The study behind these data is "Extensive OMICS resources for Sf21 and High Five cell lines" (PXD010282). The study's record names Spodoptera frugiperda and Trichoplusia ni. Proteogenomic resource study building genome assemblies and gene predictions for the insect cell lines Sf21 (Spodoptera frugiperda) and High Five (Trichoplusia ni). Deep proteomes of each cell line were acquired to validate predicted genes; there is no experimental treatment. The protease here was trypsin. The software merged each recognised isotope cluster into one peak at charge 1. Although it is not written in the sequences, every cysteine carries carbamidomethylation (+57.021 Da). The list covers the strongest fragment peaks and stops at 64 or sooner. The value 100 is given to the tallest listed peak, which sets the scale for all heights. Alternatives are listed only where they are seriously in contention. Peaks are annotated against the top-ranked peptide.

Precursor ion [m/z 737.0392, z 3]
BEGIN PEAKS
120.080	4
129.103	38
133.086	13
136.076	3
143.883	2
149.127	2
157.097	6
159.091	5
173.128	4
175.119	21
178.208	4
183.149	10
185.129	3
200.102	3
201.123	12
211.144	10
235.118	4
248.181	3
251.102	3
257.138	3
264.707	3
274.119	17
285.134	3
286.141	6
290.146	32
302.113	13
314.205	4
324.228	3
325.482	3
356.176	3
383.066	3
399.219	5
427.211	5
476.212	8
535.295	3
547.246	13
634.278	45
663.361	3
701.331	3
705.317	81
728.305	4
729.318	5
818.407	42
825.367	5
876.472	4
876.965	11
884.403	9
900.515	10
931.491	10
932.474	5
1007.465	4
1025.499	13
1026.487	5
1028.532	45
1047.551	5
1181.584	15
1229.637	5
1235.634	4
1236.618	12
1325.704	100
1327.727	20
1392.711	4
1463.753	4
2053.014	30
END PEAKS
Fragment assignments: imm F (120.08) | a(2) (129.10) | b(2) (157.10) | imm W (159.09) | SL-28 internal (173.13) | y(1) (175.12) | LP-28 internal (183.15) | IA internal (185.13) | SL internal (201.12) | LP internal (211.14) | HP internal (235.12) | FH-28 internal (257.14) | N[Deamidated]W-28 internal (274.12) | FH internal (285.13) | y(2) (290.15) | N[Deamidated]W internal (302.11) | LPL internal (324.23) | AAFH internal (427.21) | y(4) (476.21) | y(5) (547.25) | y(6) (634.28) | y(13)^2 (663.36) | y(7) (705.32) | y(8) (818.41) | y(17)^2 (876.47) | b(8) (884.40) | y(9) (931.49) | y(10) (1028.53) | b(11) (1181.58) | y(13) (1325.70) | y(19) (2053.01)
Call: GVN[Deamidated]WAAFHPSLPLIASAADDR [0.85]
Chemical formula: C100H149N27O30; Precursor error: -0.3 ppm; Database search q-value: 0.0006; Taxon: Trichoplusia ni; Observed mass: 2208.096 Da; Order not fixed by the main ion series: G1-V2, N3-W4, A5-H8, P9-L11, A18-D19